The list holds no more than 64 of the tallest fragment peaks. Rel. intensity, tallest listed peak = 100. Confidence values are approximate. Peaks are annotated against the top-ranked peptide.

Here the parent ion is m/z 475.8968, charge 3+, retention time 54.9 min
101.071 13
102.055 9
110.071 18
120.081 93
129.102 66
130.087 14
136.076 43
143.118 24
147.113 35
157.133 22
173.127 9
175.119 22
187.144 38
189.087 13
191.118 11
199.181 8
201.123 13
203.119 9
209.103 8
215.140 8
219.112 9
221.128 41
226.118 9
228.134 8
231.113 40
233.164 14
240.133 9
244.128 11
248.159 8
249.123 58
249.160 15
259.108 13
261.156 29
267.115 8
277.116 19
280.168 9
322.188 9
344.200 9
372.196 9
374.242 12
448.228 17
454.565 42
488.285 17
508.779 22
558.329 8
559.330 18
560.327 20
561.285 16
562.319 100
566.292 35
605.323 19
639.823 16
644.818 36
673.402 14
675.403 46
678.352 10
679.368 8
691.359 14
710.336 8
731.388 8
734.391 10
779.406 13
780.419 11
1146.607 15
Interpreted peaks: 120.08 [imm(F)], 454.57 [p-CH4SO^3+], 231.11 [b2-CH4SO], 566.29 [y9^2+], 508.78 [y8^2+], 175.12 [y1], 639.82 [y10^2+], 102.06 [imm(E)], 267.12 [a2]
Candidates:
1) M[Oxidation]FDNLSERLER (prob. 90%)
Chemical formula: C59H96N18O21S | Monoisotopic mass: 1424.6718 Da | Backbone bonds with an ion: 4 of 10

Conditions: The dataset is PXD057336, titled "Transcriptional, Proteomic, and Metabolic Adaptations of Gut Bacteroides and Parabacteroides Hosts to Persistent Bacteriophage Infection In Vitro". Digested with trypsin. Acquisition details: instrument Orbitrap Exploris 480, fragmentation HCD.